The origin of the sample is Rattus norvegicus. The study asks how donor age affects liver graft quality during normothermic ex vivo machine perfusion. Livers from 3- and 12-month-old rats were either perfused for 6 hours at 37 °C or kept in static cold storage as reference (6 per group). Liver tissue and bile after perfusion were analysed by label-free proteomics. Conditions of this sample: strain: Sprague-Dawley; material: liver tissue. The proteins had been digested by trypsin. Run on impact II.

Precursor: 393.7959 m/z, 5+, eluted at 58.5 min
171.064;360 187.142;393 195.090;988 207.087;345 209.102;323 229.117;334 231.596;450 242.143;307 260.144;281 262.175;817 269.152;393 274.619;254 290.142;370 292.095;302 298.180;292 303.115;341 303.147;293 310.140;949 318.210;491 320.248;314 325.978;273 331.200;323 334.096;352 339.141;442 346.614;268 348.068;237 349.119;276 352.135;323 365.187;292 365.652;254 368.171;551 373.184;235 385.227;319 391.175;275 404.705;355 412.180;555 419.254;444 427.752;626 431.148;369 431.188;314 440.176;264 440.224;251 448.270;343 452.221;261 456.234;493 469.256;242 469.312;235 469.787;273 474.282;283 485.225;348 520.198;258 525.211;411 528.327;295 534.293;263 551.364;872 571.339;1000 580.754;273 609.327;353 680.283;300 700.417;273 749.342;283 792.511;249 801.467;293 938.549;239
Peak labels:
474.28 y3 +WIR
571.34 y4 +P
195.09 b2 +HG
525.21 b5 +SWG
Call: HGSWGSGLDMHTKPWIR 0.90
Modified residues: none
Formula: C88H129N27O23S
Theoretical neutral mass: 1963.9475 Da
Mass error: -2.2 ppm
Matched intensity: 11%
Backbone bonds with an ion: 4 of 16
Observed mass: 1963.943 Da
Order taken from the database: H1-G2, S3-G5, S6-K13, W15-R17